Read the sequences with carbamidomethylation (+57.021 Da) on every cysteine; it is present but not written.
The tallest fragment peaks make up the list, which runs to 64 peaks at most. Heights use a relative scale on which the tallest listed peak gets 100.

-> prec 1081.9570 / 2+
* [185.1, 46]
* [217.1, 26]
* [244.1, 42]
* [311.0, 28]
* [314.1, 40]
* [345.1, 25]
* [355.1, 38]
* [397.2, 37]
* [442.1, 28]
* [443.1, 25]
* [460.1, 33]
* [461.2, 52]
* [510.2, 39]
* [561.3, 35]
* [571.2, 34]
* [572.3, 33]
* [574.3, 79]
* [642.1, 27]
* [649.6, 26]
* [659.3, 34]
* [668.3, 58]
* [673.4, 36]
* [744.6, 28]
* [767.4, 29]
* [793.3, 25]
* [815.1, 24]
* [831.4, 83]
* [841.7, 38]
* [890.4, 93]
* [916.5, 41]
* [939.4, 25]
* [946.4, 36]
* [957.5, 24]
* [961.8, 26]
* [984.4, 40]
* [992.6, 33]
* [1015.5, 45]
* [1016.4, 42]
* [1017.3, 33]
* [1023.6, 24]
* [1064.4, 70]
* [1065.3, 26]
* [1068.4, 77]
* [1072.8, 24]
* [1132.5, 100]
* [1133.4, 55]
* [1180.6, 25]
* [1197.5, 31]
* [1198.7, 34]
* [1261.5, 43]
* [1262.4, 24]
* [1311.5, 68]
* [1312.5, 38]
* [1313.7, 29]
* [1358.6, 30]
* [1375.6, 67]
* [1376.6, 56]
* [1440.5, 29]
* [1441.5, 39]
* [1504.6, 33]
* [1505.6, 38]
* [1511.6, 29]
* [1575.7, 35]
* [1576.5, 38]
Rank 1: SEQDQAENEGEDSAVLM[+15.9949]ER[+10.0083]
Est. probability: 99%
Mods: oxidation on M17 and a heavy SILAC label on R19; Molecular formula: C77[13C]6H133N21[15N]4O40S; Precursor error: +2.3 ppm; Share of listed intensity explained: 44%
Annotated peaks: 185.1 y(1) | 314.1 y(2) | 461.2 y(3) | 574.3 y(4) | 673.4 y(5) | 831.4 y(7) | 946.4 y(8) | 1132.5 y(10) | 1261.5 y(11) | 1375.6 y(12) | 1504.6 y(13) | 1575.7 y(14) | 217.1 b(2) | 345.1 b(3) | 460.1 b(4) | 659.3 b(6) | 1358.6 y(12)-NH3 | 442.1 b(4)-H2O | 571.2 b(5)-NH3 | 642.1 b(6)-NH3 | 1072.8 prec-H2O(2+) | 1133.4 y(10) M+1 | 1262.4 y(11) M+1 | 1376.6 y(12) M+1 | 1505.6 y(13) M+1 | 1576.5 y(14) M+1

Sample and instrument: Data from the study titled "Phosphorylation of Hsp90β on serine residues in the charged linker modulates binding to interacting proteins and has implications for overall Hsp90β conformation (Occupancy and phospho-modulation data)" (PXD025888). Sample source (organism): Homo sapiens. The instrument in this experiment was Orbitrap Fusion. The fragment scans are low resolution (about ±0.5 m/z).